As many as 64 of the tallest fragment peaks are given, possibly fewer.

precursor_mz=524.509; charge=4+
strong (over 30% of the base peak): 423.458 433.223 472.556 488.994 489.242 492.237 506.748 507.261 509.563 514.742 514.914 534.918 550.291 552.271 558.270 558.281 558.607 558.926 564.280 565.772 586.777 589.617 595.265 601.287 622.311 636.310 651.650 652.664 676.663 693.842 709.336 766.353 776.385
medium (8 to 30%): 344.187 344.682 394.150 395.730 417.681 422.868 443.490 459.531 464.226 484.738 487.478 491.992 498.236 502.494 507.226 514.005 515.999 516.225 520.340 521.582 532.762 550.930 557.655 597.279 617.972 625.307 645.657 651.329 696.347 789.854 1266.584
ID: AATYHVDRSGNVHHQFQK 0.90
Bonds covered: 8 of 17
Neutral mass: 2094.007 Da
Order taken from the database: Y4-H5, V6-N11, F16-K18
Explained peaks:
y4: 550.291
y5++: 344.187
y13++: 776.385
y15+++: 617.972
y16+++: 651.650
y16++++: 488.994
b11++: 586.777
b12++: 636.310
b15+++: 558.607
b6-H2O: 625.307
b9-H2O++: 492.237
y16++++ isotope: 489.242

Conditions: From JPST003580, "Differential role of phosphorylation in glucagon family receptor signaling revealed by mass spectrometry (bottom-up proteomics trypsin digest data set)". Sample organism: Homo sapiens. Recorded for this sample: strain: FreeStyle 293-F; material: cells; treatment: vehicle (DMSO); time: 10 min. Cleavage enzyme: trypsin.